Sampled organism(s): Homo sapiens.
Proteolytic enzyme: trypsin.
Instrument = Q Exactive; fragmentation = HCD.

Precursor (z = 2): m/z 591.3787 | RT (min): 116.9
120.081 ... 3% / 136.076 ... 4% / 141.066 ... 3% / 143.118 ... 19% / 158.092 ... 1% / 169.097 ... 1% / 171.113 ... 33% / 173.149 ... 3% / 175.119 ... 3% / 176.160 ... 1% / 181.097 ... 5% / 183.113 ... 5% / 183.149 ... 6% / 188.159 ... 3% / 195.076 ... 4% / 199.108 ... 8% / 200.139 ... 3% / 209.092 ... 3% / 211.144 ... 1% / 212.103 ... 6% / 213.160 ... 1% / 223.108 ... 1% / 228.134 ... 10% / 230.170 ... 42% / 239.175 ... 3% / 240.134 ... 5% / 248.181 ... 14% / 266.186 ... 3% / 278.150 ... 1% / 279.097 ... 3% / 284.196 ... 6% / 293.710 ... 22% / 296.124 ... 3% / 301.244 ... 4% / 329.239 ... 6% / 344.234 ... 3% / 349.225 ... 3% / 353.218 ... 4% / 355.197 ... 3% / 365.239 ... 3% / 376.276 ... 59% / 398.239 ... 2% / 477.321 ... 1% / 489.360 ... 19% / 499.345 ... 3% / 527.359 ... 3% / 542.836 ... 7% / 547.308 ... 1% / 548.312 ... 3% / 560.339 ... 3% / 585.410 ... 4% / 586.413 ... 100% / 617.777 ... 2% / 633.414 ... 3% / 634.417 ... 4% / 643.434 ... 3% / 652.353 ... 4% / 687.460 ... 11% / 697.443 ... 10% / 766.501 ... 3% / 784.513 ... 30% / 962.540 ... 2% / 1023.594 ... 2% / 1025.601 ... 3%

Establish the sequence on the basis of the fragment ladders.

With m/z 591.3787 and charge 2+, the precursor has a neutral mass of 1180.743 Da.

From the C-terminus, the y series, with water plus one proton (19.018) as its origin:
y1 376.276: +357.258 = K(+229.16)
y2 489.360: +113.084 = L/I
y3 586.413: +97.053 = P
y4 687.460: +101.047 = T
y5 784.513: +97.053 = P
Last y -> MH+ (whole peptide): 397.24 = a gap of unknown composition

b series | from N-terminus | start H+ (1.007):
b2 171.113: +170.106 = possibly A + V, or G + L/I
b3 284.196: +113.083 = L/I
b4 398.239: +114.043 = N

These singly charged ions give only part of the sequence: [170.106]LNPTPLK[TMT6plex]. I and L are not distinguished.

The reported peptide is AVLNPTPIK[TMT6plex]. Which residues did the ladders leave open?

The gap of 170.106 is AV, calculated 170.106.
Calculated mass 1180.738 Da; observed 1180.743 Da.

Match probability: 99%
Annotation:
- 143.12: a2
- 171.11: b2
- 181.10: PT-H2O internal
- 183.15: PI-CO internal
- 199.11: PT internal
- 200.14: LN-CO internal
- 211.14: PI internal
- 212.10: NP internal
- 213.16: VL internal
- 228.13: LN internal
- 230.17: tag ion
- 266.19: b3-H2O
- 284.20: b3
- 344.23: y4++
- 376.28: y1
- 398.24: b4
- 489.36: y2
- 586.41: y3
- 687.46: y4
- 766.50: y5-H2O
- 784.51: y5